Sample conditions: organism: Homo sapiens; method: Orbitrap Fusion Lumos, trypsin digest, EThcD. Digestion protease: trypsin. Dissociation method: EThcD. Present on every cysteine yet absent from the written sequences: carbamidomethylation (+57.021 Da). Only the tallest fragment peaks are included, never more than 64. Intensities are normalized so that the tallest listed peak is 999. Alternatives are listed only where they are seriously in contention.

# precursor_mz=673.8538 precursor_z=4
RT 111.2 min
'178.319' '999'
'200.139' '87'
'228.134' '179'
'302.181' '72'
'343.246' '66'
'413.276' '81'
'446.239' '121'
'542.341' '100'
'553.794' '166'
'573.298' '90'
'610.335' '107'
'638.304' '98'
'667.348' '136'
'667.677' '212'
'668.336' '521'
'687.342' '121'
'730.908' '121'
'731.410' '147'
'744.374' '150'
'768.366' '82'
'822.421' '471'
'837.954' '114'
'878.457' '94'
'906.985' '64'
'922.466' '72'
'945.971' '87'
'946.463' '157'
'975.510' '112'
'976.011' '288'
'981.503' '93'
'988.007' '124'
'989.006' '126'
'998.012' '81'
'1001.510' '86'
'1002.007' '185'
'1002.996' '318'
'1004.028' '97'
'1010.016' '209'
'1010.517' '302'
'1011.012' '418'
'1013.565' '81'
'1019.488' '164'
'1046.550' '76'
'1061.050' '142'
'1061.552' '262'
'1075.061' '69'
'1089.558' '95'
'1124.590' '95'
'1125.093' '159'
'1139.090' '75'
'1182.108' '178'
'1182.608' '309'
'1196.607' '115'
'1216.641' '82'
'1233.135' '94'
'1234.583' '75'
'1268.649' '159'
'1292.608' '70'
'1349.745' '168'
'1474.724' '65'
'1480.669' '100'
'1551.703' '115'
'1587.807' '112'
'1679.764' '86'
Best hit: NIGDVGNFANDVLQLKPHAAGVDTAR
P(correct): 0.99
Elemental formula: C116H186N36O38
Calculated mass: 2691.3729 Da
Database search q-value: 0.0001
Stretches of unproven order: N1-I2, F8-N10, D11-V12, L13-Q14, K16-P17, T24-R26
Ion assignments: 1233.135 (y24(2+)), 822.421 (y24(3+)), 744.374 (z8), 553.794 (z11(2+)), 610.335 (z12(2+)), 730.908 (z14(2+)), 837.954 (z16(2+)), 1004.028 (z19(2+)), 1061.050 (z20(2+)), 1089.558 (z21(2+)), 1139.090 (z22(2+)), 1196.607 (z23(2+)), 228.134 (b2), 302.181 (c3), 573.298 (c6), 687.342 (c7), 1019.488 (c10), 1474.724 (c14), 1587.807 (c15), 906.985 (c17(2+)), 975.510 (c18(2+)), 1046.550 (c20(2+)), 1075.061 (c21(2+)), 1124.590 (c22(2+)), 1182.108 (c23(2+)), 200.139 (a2), 731.410 (z14(2+) iso1), 1061.552 (z20(2+) iso1), 1125.093 (c22(2+) iso1), 1182.608 (c23(2+) iso1)